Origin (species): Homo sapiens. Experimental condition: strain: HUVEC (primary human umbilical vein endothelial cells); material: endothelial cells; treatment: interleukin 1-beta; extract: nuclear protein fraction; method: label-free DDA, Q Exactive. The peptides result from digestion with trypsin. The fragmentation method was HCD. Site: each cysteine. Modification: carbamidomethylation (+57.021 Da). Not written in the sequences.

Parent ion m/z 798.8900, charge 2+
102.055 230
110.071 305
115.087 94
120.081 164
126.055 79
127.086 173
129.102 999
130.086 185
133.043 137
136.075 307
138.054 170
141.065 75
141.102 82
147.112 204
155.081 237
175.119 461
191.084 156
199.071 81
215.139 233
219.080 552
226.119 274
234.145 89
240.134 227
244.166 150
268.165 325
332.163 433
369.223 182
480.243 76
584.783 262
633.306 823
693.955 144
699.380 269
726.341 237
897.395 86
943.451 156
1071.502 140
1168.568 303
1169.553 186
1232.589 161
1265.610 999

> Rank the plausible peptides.
M[Oxidation]ALPPQEDATASPPR
ID confidence: confident

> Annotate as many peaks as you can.
y12 1265.610, y12^2 633.306, b2 219.080, y1 175.119, b3 332.163, b3-CH4SO 268.165, y11 1168.568, int. PQ 226.119, y7 699.380, y11^2 584.783, b2-CH4SO 155.081, Imm-E 102.055, y3 369.223, y9 943.451, a2 191.084, y10 1071.502